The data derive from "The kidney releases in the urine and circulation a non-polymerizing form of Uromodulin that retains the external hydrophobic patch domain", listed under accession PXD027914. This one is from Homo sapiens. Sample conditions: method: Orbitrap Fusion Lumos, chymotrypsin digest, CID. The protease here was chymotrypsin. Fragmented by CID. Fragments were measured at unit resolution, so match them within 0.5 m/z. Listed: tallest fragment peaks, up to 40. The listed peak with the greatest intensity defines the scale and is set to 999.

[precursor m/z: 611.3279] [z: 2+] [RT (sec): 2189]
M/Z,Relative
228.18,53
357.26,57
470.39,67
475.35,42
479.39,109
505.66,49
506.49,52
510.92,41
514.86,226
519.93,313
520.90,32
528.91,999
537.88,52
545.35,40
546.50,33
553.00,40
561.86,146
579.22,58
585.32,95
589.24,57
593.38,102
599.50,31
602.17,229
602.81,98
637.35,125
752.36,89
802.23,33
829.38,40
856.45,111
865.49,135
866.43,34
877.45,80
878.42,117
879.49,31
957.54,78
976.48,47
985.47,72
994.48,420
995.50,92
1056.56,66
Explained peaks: 228.18 -> b2+; 357.26 -> b3+; 470.39 -> b4+; 479.39 -> b8++; 519.93 -> b9-H2O++; 528.91 -> b9++; 561.86 -> y9++; 585.32 -> b5+; 602.17 -> precursor-H2O++; 637.35 -> y5+; 752.36 -> y6+; 856.45 -> b7+; 865.49 -> y7+; 866.43 -> y7+ isotope; 957.54 -> b8+; 976.48 -> y8-H2O+; 994.48 -> y8+; 995.50 -> y8+ isotope; 1056.56 -> b9+
First choice: VKELDRDTVF (0.99)
Modified residues: none
Molecular formula: C54H88N14O18
Mass error: +0.9 ppm
Explained intensity: 71%
Bond coverage: 8 of 9
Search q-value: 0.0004
Protein's organism: Homo sapiens
Neutral mass: 1220.641 Da
Residues whose order the peaks leave open: R6-D7